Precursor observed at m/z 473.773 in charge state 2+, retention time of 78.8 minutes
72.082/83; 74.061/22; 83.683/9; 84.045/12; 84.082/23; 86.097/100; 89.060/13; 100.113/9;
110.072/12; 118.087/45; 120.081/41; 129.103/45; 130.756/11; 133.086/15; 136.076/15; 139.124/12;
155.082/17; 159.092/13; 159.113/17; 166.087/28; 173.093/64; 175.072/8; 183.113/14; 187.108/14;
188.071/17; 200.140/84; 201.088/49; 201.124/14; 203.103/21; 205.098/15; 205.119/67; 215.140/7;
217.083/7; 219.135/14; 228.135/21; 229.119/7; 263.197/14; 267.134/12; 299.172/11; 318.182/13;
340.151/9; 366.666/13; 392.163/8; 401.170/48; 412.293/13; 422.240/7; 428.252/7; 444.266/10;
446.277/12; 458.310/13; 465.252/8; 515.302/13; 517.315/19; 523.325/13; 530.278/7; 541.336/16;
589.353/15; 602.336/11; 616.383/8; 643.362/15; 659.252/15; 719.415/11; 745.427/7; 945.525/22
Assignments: 118.087 -> y1 +V; 205.119 -> y2 +S; 719.415 -> y7; 228.135 -> b2 +NL; 299.172 -> b3 +A; 530.278 -> b5 +KC; 643.362 -> b6 +I; 187.108 -> y2-H2O; 200.140 -> a2; 444.266 -> int KCIV; 72.082 -> Imm-V; 84.082 -> Imm-K-NH3; 86.097 -> Imm-L/I
Candidate: NLAKCIVSV, probability 99%
Molecular formula: C41H75N11O12S | Theoretical neutral mass: 945.5317 Da | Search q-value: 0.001 | From protein: RUS family member 1 (RUSF1, Q96GQ5) | Neutral mass: 945.531 Da | Order not fixed by the main ion series: N1-L2, K4-C5

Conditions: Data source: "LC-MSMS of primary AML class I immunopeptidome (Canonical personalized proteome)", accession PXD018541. The analysed material came from Homo sapiens. Conditions of this sample: material: xenograft tumor from NSG mouse; clinical group: acute myeloid leukemia; extract: MHC class I peptides. Protease digestion: not performed. The instrument used was Q Exactive HF.